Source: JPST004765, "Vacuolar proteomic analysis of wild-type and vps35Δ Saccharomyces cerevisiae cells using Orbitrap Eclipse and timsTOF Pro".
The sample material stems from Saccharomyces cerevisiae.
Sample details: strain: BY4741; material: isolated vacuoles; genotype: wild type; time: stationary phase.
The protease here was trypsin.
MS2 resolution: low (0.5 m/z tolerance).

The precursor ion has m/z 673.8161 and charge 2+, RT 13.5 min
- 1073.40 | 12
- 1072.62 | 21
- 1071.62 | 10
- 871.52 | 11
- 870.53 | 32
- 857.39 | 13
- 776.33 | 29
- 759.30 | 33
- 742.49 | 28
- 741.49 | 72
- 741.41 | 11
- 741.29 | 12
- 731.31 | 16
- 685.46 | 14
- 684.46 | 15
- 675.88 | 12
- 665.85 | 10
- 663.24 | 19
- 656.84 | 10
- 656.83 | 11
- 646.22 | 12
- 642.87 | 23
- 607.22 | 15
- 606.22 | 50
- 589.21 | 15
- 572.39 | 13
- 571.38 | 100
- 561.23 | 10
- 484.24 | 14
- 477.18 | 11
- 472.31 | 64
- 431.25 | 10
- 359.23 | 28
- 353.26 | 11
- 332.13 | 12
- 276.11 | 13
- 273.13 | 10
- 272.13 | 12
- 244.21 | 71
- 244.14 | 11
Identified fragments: y5 571.38, y7 741.49, y2 244.21, y4 472.31, b5 606.22, b7-NH3 759.30, y8 870.53, b7 776.33, y7 13C 742.49, y3 359.23, b6 663.24, y6 684.46, b5 13C 607.22, b5-NH3 589.21, b8-H2O 857.39, b2 276.11, y5 13C 572.39, b6-NH3 646.22, b4 477.18, y8 13C 871.52, y10 1071.62
Match: DC[+57.0215]SNEGIVIDPK
Reliability: 99%
Chemical formula: C55H91N15O22S; Calculated mass: 1345.6184 Da; Precursor mass error: -0.5 ppm; Bond coverage: 8 of 11; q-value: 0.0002; Source protein: Alpha-mannosidase (AMS1, P22855); Organism: Saccharomyces cerevisiae; Residues whose order the peaks leave open: D1-C2, S3-N4, P11-K12